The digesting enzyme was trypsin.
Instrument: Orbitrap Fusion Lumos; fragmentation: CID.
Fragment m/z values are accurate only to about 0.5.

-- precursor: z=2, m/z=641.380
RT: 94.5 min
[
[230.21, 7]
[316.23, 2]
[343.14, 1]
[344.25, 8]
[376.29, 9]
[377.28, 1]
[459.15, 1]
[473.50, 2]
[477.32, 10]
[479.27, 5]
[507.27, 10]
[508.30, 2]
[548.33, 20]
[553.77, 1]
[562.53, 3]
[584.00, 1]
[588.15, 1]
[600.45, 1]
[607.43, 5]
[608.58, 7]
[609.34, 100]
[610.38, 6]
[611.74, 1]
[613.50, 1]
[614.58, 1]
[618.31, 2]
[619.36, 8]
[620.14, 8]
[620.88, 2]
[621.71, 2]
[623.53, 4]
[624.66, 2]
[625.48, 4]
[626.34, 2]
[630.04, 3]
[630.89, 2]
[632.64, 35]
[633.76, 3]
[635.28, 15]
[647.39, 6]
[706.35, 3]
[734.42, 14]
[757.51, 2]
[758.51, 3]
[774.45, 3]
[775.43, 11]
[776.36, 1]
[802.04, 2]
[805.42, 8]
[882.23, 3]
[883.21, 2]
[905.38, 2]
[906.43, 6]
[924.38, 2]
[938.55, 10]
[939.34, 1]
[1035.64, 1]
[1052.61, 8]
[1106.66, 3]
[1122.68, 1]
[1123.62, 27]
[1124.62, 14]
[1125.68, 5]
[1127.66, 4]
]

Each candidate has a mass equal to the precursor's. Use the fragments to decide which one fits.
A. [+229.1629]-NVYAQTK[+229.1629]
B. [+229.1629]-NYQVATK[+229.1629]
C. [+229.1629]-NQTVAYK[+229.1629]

[+229.1629]-NYQVATK[+229.1629], option B. b and y ions matched: 6 for A, 12 for B and 5 for C.

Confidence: almost certain, 99%
Ions assigned: [(344.25, "b1"), (376.29, "y1"), (377.28, "y1 isotope"), (477.32, "y2"), (479.27, "a2"), (507.27, "b2"), (508.30, "b2 isotope"), (548.33, "y3"), (607.43, "a3"), (632.64, "parent-H2O++"), (635.28, "b3"), (647.39, "y4"), (706.35, "a4"), (734.42, "b4"), (758.51, "y5-NH3"), (775.43, "y5"), (776.36, "y5 isotope"), (805.42, "b5"), (906.43, "b6"), (938.55, "y6")]